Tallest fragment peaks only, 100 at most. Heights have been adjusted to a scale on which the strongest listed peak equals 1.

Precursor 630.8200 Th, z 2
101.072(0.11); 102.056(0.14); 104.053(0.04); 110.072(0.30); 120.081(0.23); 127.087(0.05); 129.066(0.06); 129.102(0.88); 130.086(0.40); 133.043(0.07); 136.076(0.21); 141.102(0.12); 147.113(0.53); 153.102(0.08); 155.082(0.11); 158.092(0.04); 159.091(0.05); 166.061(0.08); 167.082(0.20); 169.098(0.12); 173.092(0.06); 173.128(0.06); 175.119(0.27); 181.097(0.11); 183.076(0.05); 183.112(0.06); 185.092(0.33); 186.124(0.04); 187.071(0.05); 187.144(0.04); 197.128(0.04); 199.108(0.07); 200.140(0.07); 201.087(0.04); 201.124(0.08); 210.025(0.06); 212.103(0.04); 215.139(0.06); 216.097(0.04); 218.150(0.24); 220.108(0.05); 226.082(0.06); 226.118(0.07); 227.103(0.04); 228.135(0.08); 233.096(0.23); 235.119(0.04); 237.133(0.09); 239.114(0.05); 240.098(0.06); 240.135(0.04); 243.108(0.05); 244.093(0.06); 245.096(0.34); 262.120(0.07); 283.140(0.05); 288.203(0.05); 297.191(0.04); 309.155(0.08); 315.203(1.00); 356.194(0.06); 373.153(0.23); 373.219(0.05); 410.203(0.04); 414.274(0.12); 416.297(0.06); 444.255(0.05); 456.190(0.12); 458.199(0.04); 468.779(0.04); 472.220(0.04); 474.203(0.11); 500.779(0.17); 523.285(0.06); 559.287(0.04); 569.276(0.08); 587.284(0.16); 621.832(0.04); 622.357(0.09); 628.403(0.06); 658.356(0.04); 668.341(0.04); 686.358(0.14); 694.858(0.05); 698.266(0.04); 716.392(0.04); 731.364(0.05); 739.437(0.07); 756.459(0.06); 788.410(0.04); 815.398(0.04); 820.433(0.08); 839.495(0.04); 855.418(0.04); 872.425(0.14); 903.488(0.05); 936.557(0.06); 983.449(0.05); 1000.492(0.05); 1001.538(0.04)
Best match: EMPM(ox)QTLVPAK
Confidence in the match: confident
Also possible: none
Theoretical neutral mass: 1259.6254 Da
Share of listed intensity explained: 46%
Protein's organism: Homo sapiens
Assigned peaks:
- imm. Q, 101.072
- a1, 102.056
- imm. M, 104.053
- y1-H2O, 129.102
- y1-NH3, 130.086
- y1, 147.113
- y2-H2O, 200.140
- y2-NH3, 201.124
- y2, 218.150
- a2, 233.096
- y3-H2O, 297.191
- y3, 315.203
- PM(ox)Q internal, 373.153
- y4, 414.274
- y9-CH4SO++, 468.779
- PM(ox)QT internal, 474.203
- y9++, 500.779
- PM(ox)QTL internal, 587.284
- y6, 628.403
- PM(ox)QTLV internal, 686.358
- y7-NH3, 739.437
- y7, 756.459
- y8-CH4SO, 839.495
- y9-CH4SO, 936.557

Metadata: The sample was sourced from Homo sapiens. Experimental condition: material: ejaculated spermatozoa. The digest was prepared with trypsin. Fragmentation technique: HCD.